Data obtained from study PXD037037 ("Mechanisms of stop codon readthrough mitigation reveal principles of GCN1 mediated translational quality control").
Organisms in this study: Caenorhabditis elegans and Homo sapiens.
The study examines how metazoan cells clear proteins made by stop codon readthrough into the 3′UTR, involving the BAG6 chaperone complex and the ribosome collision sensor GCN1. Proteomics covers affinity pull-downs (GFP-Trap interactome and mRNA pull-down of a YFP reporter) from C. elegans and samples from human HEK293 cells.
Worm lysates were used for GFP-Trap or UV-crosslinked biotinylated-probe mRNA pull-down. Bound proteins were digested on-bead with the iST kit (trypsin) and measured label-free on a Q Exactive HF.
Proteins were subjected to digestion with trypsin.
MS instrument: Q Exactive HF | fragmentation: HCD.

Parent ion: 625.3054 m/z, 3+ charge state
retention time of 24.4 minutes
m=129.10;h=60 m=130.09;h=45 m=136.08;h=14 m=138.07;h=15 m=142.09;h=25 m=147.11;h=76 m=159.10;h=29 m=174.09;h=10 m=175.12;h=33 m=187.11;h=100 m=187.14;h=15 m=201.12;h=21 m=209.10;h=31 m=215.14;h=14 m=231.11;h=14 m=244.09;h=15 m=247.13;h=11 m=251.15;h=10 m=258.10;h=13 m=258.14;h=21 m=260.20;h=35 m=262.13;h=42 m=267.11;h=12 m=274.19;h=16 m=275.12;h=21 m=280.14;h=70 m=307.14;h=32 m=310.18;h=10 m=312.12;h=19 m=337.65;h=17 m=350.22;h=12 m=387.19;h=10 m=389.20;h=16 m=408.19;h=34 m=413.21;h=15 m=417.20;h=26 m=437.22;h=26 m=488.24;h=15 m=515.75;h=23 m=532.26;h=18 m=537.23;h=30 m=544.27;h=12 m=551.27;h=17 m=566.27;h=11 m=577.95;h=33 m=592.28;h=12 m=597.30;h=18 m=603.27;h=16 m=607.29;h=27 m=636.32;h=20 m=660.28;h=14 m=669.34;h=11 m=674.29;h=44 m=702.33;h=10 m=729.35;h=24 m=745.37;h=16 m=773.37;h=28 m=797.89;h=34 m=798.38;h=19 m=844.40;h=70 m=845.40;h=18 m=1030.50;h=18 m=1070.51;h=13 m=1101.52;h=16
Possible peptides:
1. AAHHADGLAK(+58.01)GLHETC(+57.02)K 75%
Observed mass: 1872.894 Da
Annotated peaks: y1-18 at 129.10; y1-17 at 130.09; y1 at 147.11; b4(2+) at 209.10; internal ADG at 244.09; internal HH-28 at 247.13; internal LH at 251.15; internal AK(+58.01) at 258.14; b3-18 at 262.13; internal HE at 267.11; internal HH at 275.12; b3 at 280.14; y2 at 307.14; y5(2+) at 337.65; b8(2+) at 387.19; a4 at 389.20; y3 at 408.19; b4 at 417.20; internal GLHE at 437.22; b5 at 488.24; b10(2+) at 515.75; y14(3+) at 532.26; y4 at 537.23; b11(2+) at 544.27; y9(2+) at 551.27; y15(3+) at 577.95; b6 at 603.27; y11(2+) at 636.32; b7 at 660.28; b13(2+) at 669.34; y5 at 674.29; y13(2+) at 729.35; a8 at 745.37; b8 at 773.37; y14(2+) at 797.89; b9 at 844.40; b10 at 1030.50; b11-17 at 1070.51; y9 at 1101.52